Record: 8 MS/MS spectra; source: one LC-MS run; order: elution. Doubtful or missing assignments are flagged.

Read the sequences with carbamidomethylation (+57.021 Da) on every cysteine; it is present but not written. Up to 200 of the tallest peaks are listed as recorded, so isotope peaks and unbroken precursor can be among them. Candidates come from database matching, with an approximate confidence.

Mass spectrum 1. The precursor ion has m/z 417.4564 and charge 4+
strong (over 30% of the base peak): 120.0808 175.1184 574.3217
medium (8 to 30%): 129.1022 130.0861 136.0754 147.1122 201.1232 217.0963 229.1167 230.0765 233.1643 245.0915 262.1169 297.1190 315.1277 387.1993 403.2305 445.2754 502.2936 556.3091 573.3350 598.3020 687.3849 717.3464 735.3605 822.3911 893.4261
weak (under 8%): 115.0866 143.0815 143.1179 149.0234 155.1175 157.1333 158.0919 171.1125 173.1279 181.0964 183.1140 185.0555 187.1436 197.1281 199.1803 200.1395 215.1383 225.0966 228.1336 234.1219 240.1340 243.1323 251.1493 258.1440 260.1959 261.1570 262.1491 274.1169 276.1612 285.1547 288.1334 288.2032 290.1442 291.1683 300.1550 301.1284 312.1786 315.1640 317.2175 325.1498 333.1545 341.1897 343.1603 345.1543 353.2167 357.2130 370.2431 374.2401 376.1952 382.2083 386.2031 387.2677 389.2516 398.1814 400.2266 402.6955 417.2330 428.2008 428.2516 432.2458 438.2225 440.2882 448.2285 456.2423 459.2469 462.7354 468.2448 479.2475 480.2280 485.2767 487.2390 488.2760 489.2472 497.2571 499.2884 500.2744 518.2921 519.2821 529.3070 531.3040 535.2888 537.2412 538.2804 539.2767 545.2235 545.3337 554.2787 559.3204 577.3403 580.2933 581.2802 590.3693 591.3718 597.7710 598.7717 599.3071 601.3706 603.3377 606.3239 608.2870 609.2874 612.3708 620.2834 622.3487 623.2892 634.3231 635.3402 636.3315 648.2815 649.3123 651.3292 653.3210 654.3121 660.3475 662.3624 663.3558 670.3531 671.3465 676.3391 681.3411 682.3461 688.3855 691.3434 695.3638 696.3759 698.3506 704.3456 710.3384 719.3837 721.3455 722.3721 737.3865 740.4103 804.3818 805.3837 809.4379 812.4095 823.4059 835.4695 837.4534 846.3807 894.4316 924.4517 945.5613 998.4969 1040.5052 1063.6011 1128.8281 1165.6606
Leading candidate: LN(deam)NIGNFASHTQGHR (moderate, 70%); LNN(deam)IGNFASHTQGHR (very weak, 25%)
Localization is not certain.
Ion assignments under the best match:
immonium F	120.0808
y1-17	158.0919
y1	175.1184
a2	201.1232
b2	229.1167
int(NIG)	285.1547
y2	312.1786
a3	315.1640
b3-18	325.1498
int(NFA)	333.1545
b3	343.1603
y7-18(2+)	402.6955
b4	456.2423
y4-18	479.2475
y13(3+)	480.2280
y4	497.2571
y5-18	580.2933
y5-17	581.2802
y11-17(2+)	597.7710
y5	598.3020
y5 M+1	599.3071
b6-18	609.2874
y12-17(2+)	654.3121
y6-18	717.3464
y6	735.3605
y7-18	804.3818
y7-18 M+1	805.3837
y7	822.3911
y8	893.4261
y8 M+1	894.4316
y9	1040.5052

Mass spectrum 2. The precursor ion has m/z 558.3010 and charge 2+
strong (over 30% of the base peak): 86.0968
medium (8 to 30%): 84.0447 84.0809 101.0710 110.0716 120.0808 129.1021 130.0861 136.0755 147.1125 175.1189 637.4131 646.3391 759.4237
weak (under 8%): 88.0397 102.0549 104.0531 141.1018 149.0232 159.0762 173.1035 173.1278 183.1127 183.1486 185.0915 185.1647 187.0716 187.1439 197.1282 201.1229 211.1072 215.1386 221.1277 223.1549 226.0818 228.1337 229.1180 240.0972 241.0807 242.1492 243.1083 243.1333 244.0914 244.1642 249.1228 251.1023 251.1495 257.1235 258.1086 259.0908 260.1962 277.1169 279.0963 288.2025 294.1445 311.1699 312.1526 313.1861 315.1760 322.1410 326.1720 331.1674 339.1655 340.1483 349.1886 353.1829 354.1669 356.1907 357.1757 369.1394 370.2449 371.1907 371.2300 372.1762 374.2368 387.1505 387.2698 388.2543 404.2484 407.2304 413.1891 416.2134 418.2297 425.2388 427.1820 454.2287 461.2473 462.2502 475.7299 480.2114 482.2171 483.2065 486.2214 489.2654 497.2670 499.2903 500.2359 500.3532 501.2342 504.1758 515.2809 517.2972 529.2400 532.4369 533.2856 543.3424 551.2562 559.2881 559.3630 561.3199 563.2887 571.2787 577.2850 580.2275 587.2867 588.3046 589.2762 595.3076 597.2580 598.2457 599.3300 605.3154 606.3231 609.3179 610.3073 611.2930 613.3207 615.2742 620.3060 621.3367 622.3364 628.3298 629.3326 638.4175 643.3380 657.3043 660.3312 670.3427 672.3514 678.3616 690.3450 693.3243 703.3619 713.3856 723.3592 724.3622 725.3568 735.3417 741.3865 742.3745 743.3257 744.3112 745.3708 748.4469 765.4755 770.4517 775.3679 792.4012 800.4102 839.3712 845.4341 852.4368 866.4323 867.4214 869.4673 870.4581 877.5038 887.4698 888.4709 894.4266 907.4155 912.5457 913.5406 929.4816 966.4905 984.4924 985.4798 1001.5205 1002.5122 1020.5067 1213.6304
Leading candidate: IN(deam)QLEEQLK (weak, 60%); INQ(deam)LEEQLK (weak, 40%)
Localization is not certain.
Ion assignments under the best match:
immonium E-18	84.0447
immonium K-17	84.0809
immonium L/I	86.0968
immonium Q	101.0710
immonium E	102.0549
y1-18	129.1021
y1-17	130.0861
y1	147.1125
a2	201.1229
b2-18	211.1072
b2	229.1180
y2	260.1962
b3-18	339.1655
b3-17	340.1483
int(QLE-18)	353.1829
int(LEE-18)	354.1669
b3	357.1757
int(EEQ-18)	369.1394
y3-18	370.2449
int(QLE)	371.1907
y3-17	371.2300
int(LEE)	372.1762
int(EEQ)	387.1505
y3	388.2543
int(N(deam)QLE)	486.2214
y4-18	499.2903
int(QLEE)	500.2359
y4	517.2972
y5-18	628.3298
y5-18 M+1	629.3326
y5	646.3391
y6	759.4237
b7-17	839.3712
y7-18	869.4673
y7-17	870.4581
y8-18	984.4924
y8-17	985.4798
y8	1002.5122

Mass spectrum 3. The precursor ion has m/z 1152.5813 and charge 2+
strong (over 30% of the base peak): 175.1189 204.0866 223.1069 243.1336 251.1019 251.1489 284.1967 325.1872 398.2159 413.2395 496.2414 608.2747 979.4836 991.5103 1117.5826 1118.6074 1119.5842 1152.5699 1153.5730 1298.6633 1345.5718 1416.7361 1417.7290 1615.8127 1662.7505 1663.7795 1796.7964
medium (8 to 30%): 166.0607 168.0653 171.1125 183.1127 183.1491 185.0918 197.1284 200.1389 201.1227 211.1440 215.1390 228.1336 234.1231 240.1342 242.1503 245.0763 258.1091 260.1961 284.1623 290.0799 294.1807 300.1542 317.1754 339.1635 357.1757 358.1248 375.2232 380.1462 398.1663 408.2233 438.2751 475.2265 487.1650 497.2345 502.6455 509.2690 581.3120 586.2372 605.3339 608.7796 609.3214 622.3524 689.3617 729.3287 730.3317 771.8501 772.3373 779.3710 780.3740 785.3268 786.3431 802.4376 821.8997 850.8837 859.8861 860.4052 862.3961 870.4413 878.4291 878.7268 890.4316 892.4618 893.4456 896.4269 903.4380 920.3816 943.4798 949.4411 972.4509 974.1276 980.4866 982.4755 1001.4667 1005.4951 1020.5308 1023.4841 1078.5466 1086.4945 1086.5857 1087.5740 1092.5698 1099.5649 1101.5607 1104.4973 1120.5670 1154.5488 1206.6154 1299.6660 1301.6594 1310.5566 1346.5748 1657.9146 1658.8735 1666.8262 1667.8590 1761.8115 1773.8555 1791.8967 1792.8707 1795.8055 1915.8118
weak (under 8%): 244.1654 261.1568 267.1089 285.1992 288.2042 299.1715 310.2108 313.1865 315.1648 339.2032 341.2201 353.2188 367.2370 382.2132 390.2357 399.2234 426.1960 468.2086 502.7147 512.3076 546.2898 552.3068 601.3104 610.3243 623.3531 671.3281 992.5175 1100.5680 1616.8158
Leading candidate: GLLEVQECEKPPSVDLTNFK with an M+1 precursor (very strong, 98%)
Ion assignments:
b2	171.1125
b3	284.1967
b3 M+1	285.1992
y2	294.1807
y3	408.2233
b4	413.2395
y4	509.2690
b5	512.3076
y5-17	605.3339
y5	622.3524
y5 M+1	623.3531
y15(2+)	896.4269
b18(2+)	1005.4951
y9	1020.5308
y10-18	1099.5649
y10-18 M+1	1100.5680
y10	1117.5826
y14	1663.7795
y15-18	1773.8555

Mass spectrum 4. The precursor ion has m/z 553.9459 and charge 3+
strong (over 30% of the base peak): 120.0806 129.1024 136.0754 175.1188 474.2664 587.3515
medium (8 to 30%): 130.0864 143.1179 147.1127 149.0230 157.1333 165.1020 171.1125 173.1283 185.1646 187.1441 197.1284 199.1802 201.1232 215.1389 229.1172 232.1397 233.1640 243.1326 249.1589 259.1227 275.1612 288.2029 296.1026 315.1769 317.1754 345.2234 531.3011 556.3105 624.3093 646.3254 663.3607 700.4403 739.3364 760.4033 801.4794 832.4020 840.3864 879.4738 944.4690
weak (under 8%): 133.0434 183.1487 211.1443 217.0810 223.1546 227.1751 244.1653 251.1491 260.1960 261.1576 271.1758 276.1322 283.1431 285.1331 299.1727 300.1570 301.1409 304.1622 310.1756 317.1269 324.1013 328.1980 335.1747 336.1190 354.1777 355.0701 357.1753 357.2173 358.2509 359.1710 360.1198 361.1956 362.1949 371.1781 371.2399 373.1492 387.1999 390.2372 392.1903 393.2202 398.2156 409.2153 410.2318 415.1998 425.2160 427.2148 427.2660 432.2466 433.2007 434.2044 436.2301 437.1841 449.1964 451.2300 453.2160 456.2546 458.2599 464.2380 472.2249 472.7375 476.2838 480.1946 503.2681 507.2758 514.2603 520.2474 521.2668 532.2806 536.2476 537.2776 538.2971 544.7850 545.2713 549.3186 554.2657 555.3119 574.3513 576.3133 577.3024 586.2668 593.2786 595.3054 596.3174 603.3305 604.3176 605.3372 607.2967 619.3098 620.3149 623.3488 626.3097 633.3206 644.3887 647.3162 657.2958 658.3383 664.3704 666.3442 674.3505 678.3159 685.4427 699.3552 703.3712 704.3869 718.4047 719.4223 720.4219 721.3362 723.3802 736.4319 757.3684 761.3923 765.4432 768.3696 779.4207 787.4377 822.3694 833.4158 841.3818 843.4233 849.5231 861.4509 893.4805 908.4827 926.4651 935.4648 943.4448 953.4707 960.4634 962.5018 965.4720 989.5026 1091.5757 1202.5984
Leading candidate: GVCYIILTDSQFSR with an M+1 precursor (weak, 60%)
Ion assignments:
immonium F	120.0806
a2	129.1024
immonium C(cam)	133.0434
immonium Y	136.0754
y1	175.1188
b3	317.1269
int(YII)	390.2372
y3-17	392.1903
y3	409.2153
int(CYI)	437.1841
b4	480.1946
y4-17	520.2474
y4	537.2776
b5	593.2786
y5	624.3093
y6	739.3364
y7-18	822.3694
y7	840.3864
y8-18	935.4648
y8	953.4707

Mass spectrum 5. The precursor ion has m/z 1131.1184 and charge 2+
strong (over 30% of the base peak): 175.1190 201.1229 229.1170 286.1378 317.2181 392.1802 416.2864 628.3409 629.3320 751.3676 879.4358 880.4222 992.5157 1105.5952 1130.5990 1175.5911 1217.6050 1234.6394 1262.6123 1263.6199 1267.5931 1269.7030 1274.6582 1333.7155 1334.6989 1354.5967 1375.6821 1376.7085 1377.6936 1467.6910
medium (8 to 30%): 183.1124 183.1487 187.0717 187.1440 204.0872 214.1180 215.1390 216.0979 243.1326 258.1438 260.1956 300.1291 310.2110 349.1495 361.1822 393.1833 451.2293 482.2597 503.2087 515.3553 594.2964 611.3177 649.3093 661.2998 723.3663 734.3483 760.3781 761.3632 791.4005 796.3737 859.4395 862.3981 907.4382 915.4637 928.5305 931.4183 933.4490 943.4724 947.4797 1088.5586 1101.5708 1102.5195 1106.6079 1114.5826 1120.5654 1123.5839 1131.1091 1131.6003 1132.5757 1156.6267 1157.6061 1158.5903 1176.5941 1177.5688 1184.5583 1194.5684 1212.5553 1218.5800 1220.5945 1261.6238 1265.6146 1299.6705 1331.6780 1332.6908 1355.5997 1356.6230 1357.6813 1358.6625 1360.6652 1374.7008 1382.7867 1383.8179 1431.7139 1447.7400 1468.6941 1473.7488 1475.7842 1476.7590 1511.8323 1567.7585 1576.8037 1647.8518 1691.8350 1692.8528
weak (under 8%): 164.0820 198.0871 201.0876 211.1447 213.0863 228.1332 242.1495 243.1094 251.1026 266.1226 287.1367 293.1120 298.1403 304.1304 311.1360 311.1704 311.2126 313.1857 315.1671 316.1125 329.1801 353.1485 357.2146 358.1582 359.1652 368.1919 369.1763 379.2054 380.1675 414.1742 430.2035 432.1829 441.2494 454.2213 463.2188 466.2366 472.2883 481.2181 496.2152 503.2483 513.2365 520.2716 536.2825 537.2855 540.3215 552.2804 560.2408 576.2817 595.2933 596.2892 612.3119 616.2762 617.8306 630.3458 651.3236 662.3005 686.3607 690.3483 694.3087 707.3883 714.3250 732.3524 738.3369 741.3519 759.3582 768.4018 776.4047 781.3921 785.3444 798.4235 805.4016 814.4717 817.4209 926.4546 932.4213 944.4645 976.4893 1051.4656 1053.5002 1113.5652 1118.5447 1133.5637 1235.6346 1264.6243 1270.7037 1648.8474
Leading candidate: N(deam)GILTNHQIIEVNGQNVVGLK (very strong, 98%)
Ion assignments:
a3	258.1438
y2	260.1956
b3	286.1378
int(NGQ)	300.1291
int(LTN-18)	311.1704
int(NVV)	313.1857
y3	317.2181
int(LTN)	329.1801
int(HQI)	379.2054
int(NHQ)	380.1675
int(NGQN)	414.1742
y4	416.2864
int(LTNH)	466.2366
b5-18	482.2597
y5	515.3553
b11(2+)	617.8306
b7-17	734.3483
b7	751.3676
y8	814.4717
b8-17	862.3981
b8	879.4358
y9	928.5305
b9	992.5157
b10-17	1088.5586
b10	1105.5952
b10 M+1	1106.6079
parent(2+)	1131.1091
y11	1156.6267
b11-17	1217.6050
b11	1234.6394
b11 M+1	1235.6346
y12	1269.7030
y12 M+1	1270.7037
b12	1333.7155
y13	1382.7867
b13	1447.7400

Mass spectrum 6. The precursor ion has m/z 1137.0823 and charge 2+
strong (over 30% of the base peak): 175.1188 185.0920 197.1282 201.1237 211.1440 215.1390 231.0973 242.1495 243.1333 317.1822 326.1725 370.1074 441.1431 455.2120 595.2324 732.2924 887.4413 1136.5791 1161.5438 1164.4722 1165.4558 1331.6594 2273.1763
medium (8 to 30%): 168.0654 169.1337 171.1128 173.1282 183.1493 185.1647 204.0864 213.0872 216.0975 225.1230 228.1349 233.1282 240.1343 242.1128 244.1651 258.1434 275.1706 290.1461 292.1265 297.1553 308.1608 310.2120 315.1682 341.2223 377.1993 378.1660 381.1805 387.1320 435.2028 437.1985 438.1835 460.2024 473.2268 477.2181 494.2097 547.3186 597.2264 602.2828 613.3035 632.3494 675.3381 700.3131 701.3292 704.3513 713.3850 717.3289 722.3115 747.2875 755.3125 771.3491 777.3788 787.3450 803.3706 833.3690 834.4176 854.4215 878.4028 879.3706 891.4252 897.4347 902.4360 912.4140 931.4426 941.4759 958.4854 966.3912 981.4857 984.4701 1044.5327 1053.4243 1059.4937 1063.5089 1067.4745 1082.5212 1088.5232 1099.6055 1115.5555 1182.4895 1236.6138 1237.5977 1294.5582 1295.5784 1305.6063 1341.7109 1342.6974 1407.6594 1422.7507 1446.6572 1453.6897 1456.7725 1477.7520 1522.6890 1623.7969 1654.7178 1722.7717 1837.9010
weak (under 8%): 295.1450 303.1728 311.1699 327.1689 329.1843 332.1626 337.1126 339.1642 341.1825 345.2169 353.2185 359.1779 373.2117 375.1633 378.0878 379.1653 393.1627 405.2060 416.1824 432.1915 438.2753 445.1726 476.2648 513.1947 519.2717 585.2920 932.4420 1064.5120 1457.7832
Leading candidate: IQPVIFEN(deam)GLPTESDLLACR (moderate, 70%)
Ion assignments:
y1	175.1188
b2-17	225.1230
b2	242.1495
b4	438.2753
y4	519.2717
y5	632.3494
y7	834.4176
b9-18	981.4857
y10	1161.5438
y12	1331.6594
y13	1446.6572
b15-18	1623.7969
y15	1722.7717

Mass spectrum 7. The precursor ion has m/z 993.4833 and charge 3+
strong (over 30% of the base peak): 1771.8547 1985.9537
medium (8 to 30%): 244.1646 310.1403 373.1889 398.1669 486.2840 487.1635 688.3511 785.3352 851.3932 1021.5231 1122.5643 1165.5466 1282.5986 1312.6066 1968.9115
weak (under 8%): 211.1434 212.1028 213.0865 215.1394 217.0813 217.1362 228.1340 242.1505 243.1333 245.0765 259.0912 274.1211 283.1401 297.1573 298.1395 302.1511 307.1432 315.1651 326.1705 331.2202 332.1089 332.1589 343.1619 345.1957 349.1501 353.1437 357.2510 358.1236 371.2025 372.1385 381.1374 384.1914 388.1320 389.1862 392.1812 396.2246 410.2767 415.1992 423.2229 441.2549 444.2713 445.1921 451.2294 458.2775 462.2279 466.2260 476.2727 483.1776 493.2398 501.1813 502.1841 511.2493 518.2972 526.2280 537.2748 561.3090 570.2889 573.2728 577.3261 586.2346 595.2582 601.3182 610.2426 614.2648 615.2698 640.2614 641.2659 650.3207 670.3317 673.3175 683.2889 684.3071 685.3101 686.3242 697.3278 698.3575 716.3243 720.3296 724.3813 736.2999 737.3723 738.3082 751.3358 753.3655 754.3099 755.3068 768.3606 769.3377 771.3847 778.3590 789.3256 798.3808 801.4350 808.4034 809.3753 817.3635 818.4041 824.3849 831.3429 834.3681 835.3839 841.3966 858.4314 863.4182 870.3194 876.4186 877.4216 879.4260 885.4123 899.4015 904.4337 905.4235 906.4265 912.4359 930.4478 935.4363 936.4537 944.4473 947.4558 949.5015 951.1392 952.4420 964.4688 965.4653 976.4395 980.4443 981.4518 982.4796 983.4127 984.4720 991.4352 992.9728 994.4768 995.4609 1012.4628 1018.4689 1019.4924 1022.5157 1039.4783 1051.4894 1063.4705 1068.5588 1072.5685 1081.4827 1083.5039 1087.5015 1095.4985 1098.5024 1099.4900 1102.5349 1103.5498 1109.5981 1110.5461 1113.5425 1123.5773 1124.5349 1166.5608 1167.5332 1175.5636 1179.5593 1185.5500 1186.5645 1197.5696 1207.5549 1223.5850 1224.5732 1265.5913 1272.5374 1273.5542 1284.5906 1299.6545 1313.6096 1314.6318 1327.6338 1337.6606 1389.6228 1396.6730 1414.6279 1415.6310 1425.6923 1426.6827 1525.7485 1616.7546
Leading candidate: MLGALPDP(ox)NGEQLETLCTGYISDELPK with an M+1 precursor (weak, 45%); MLGALP(ox)DPNGEQLETLCTGYISDELPK with an M+1 precursor (weak, 45%)
Localization is not certain.
Ion assignments under the best match:
a2	217.1362
y2	244.1646
b3	302.1511
a4	345.1957
y3	357.2510
b4	373.1889
a5	458.2775
b5	486.2840
y5	601.3182
y6-18	670.3317
y6	688.3511
b7	698.3575
y7	801.4350
y8-17	947.4558
b10-18	964.4688
b10-18 M+1	965.4653
b10	982.4796
y18-17(2+)	1018.4689
y9	1021.5231
y10	1122.5643
y10 M+1	1123.5773
y11-17	1265.5913
y11	1282.5986

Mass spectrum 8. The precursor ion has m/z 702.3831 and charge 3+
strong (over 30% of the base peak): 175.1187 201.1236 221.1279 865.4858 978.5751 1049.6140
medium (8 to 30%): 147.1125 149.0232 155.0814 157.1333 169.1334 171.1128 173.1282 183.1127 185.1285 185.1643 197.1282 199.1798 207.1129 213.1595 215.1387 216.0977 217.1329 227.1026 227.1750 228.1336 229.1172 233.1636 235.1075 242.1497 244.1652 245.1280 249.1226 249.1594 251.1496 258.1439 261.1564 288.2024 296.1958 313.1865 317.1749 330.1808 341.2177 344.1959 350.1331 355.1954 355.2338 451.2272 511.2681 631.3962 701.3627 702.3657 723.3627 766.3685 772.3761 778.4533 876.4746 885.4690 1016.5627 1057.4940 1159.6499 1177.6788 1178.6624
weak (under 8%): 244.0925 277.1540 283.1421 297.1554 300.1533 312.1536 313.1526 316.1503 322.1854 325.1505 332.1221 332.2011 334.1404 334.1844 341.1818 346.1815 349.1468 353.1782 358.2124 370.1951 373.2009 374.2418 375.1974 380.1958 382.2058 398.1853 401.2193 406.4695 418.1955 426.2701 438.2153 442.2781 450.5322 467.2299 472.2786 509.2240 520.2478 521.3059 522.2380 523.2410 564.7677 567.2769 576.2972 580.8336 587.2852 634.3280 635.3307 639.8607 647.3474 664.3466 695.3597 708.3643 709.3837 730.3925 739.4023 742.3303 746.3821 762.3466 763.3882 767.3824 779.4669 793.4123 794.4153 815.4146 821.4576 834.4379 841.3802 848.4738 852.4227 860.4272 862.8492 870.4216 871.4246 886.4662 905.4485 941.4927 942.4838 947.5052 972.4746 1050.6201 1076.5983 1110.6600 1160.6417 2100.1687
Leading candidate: IHM(ox)LFNIPFVIQYVEPK with an M+1 precursor (strong, 90%)
Ion assignments:
y1	147.1125
y2	244.1652
b2	251.1496
b3-64	334.1844
y3-18	355.1954
a3	370.1951
y3	373.2009
y6(2+)	382.2058
b3	398.1853
y4	472.2786
b4	511.2681
y5	635.3307
y16(3+)	664.3466
y6-17	746.3821
y6	763.3882
b6	772.3761
y7	876.4746
b7	885.4690
b7 M+1	886.4662

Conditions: Species sampled: Schistosoma mansoni. Cleavage enzyme: trypsin.